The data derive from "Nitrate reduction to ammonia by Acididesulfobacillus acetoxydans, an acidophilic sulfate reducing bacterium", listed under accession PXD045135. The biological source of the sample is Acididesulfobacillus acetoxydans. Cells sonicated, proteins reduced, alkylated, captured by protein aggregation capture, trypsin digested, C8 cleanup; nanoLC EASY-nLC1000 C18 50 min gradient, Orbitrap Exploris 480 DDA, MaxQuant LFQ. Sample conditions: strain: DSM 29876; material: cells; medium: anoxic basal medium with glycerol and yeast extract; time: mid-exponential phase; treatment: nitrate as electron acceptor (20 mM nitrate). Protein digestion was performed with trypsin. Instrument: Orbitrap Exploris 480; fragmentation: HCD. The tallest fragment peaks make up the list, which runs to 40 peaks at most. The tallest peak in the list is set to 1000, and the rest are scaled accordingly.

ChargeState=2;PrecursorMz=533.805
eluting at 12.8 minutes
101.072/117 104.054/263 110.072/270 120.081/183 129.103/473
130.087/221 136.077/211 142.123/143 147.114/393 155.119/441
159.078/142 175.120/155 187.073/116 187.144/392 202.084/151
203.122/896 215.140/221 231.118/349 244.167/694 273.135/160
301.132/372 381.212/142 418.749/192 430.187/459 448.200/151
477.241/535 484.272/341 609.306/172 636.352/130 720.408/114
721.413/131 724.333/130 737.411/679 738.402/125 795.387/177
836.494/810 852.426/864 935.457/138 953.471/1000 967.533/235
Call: VMVDKIAYK (confidence 99%)
Mods: none
Formula: C49H83N11O13S
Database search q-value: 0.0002
From protein: Signal peptidase I (DEACI_2860, A0A8S0X055)
Protein positions: 53-61
Protein's organism: Acididesulfobacillus acetoxydans
Residues whose order the peaks leave open: V3-I6, A7-Y8
Assigned peaks:
101.072/117[unassigned] 104.054/263[imm(M)] 110.072/270[unassigned] 120.081/183[unassigned] 129.103/473[y1-H2O]
130.087/221[y1-NH3] 136.077/211[imm(Y)] 142.123/143[unassigned] 147.114/393[y1] 155.119/441[unassigned]
159.078/142[unassigned] 175.120/155[unassigned] 187.073/116[unassigned] 187.144/392[unassigned] 202.084/151[unassigned]
203.122/896[a2] 215.140/221[unassigned] 231.118/349[b2] 244.167/694[unassigned] 273.135/160[unassigned]
301.132/372[unassigned] 381.212/142[y3] 418.749/192[y7^2] 430.187/459[unassigned] 448.200/151[unassigned]
477.241/535[unassigned] 484.272/341[y8^2] 609.306/172[unassigned] 636.352/130[unassigned] 720.408/114[unassigned]
721.413/131[unassigned] 724.333/130[unassigned] 737.411/679[unassigned] 738.402/125[unassigned] 795.387/177[unassigned]
836.494/810[y7] 852.426/864[unassigned] 935.457/138[unassigned] 953.471/1000[unassigned] 967.533/235[y8]